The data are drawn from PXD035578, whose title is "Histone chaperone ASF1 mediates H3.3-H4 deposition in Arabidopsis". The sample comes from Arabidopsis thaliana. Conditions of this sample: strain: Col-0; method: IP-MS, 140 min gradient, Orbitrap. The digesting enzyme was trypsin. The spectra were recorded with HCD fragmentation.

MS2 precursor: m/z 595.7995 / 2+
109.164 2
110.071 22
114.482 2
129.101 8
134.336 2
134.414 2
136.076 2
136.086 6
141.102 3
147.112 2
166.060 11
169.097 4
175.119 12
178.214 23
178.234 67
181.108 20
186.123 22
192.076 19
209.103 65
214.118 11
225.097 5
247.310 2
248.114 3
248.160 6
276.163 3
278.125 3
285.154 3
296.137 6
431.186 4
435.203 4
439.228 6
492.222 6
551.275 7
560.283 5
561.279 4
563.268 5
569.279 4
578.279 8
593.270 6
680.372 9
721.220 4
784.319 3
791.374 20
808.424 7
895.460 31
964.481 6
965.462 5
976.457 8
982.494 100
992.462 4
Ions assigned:
175.119  y1 +R
276.163  y2 +T
439.228  y3 +Y
680.372  y5 +QI
808.424  y6 +Q
895.460  y7 +S
982.494  y8 +S
560.283  y9++ +H
209.103  b2 +AH
296.137  b3 +S
964.481  y8-H2O
965.462  y8-NH3
551.275  y9-H2O++
278.125  b3-H2O
181.108  a2
225.097  int HS
431.186  int SSQQ
110.071  imm H
136.076  imm Y
Proposed peptide: AHSSQQIYTR - 99%
Formula: C50H79N17O17
Monoisotopic mass: 1189.5840 Da
Precursor mass error: +0.4 ppm
Share of listed intensity explained: 54%
Bond coverage: 8 of 9
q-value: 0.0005
Neutral mass: 1189.584 Da
Residues the ladder does not order: Q6-I7